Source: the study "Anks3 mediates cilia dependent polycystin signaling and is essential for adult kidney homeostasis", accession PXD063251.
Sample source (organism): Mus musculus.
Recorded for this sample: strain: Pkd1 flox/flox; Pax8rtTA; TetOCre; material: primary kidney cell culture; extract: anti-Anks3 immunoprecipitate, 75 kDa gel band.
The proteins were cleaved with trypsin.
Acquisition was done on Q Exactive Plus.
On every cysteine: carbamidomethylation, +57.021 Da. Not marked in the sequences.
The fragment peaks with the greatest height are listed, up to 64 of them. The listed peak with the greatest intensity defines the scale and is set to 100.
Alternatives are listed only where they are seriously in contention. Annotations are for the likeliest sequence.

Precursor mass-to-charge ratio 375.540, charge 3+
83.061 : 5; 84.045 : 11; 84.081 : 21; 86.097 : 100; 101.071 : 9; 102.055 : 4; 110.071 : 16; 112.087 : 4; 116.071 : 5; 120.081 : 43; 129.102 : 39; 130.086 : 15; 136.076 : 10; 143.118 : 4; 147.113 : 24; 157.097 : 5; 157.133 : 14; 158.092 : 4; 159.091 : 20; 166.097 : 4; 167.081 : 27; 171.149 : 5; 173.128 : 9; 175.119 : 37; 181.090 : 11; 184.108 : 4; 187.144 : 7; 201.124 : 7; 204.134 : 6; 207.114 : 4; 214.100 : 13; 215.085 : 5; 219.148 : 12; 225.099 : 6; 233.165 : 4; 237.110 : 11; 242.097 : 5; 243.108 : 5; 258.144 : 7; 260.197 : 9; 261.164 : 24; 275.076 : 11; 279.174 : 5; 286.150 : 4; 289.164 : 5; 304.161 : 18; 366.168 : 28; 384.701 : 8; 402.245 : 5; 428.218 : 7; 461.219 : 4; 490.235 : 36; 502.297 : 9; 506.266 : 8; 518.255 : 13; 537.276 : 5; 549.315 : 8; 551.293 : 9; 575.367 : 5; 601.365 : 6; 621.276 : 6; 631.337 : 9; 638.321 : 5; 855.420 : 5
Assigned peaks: 147.113 [y(1) +K]; 204.134 [y(2) +G]; 518.255 [y(5) +GEQ]; 631.337 [y(6) +L]; 384.701 [y(7) 2+ +H]; 855.420 [y(8) +S]; 428.218 [y(8) 2+]; 506.266 [y(10) 2+ +GV]; 129.102 [y(1)-H2O]; 130.086 [y(1)-NH3]; 143.118 [a(2)]; 84.045 [Imm-E-H2O]; 84.081 [Imm-K-NH3]; 86.097 [Imm-L/I]; 101.071 [Imm-Q]; 102.055 [Imm-E]; 110.071 [Imm-H]
Peptide call: LGVSHLGEQGK - near certain, 99%
Mods: none
Elemental formula: C48H81N15O16
Calculated monoisotopic mass: 1123.5986 Da
Share of listed intensity explained: 38%
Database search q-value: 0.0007